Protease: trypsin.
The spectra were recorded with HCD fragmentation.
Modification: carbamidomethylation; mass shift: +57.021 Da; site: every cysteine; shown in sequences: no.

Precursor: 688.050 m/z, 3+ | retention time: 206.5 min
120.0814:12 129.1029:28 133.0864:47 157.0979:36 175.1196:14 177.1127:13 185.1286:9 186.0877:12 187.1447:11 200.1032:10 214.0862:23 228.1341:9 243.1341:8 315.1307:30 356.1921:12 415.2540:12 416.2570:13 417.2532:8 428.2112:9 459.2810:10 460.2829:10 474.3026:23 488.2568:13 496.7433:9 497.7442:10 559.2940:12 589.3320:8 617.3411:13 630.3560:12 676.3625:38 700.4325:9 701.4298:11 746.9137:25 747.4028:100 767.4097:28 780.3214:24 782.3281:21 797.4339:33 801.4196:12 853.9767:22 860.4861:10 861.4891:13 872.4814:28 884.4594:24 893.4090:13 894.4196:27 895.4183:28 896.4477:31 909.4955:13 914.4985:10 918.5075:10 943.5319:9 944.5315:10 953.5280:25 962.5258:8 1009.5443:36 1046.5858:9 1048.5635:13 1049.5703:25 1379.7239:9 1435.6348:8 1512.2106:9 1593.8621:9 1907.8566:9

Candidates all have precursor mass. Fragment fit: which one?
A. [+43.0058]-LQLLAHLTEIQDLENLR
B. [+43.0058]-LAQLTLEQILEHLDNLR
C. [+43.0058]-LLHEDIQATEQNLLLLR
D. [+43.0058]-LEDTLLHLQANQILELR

[+43.0058]-LAQLTLEQILEHLDNLR, choice B. Compare the matched b and y ions: 3 for A, 14 for B, 3 for C and 4 for D.

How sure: confident, 99%
Assigned peaks: 175.1196 is y1, 630.3560 is y5, 767.4097 is y6, 896.4477 is y7, 1009.5443 is y8, 1379.7239 is y11, 746.9137 is y12^2, 1593.8621 is y13, 797.4339 is y13^2, 853.9767 is y14^2, 953.5280 is y16^2, 157.0979 is b1, 228.1341 is b2, 356.1921 is b3, 617.3411 is y10-17^2, 909.4955 is y15-17^2, 944.5315 is y16-18^2, 129.1029 is a1